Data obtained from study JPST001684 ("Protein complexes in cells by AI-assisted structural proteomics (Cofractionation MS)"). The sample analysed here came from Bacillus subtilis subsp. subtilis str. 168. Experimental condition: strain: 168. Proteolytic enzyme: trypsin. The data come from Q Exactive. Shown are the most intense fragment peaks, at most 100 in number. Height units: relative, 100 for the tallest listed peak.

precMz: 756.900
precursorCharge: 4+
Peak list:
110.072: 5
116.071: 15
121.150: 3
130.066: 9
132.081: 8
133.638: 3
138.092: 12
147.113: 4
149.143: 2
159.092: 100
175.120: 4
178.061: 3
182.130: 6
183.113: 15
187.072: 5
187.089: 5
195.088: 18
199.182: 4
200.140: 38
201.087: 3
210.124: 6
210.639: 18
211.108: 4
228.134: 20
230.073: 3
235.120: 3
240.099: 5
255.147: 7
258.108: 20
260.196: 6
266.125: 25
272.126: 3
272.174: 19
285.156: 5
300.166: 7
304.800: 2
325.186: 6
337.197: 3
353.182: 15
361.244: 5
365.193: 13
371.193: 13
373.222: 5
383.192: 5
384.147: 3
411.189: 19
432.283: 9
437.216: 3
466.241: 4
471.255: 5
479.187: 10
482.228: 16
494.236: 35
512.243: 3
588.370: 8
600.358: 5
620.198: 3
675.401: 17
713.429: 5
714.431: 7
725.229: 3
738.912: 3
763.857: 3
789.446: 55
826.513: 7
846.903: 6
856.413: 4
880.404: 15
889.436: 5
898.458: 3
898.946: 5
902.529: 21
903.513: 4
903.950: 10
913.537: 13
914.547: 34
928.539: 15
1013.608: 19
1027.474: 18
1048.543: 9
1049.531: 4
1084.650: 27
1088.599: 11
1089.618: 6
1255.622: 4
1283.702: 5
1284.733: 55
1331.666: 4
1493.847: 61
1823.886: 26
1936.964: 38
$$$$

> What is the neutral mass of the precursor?
3023.571 Da [(m/z − 1.00728) × 4].

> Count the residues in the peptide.
Peptide length = 29 residues.

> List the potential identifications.
GHAVEPSASLVPHEDPSLLWINSGVATLK (prob. 0.99)

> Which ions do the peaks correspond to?
110.072 imm. H
147.113 y1
159.092 imm. W
195.088 b2
228.134 GVA internal
260.196 y2
266.125 b3
337.197 a4
361.244 y3
365.193 b4
432.283 y4
437.216 HAVE internal
466.241 b10-H2O(2+)
479.187 PHED internal
494.236 b5
588.370 y6
675.401 y7
763.857 b15(2+)
789.446 y8
846.903 b17-H2O(2+)
902.529 y9
1048.543 b11
1088.599 y10
1823.886 b18
1936.964 b19

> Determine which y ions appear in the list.
y1, y2, y3, y4, y6, y7, y8, y9 and y10.

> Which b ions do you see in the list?
b2, b3, b4, b5, b11, b15, b18 and b19.

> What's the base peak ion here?
m/z 159.092: imm. W, the immonium ion of tryptophan.

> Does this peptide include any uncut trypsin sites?
No missed cleavages.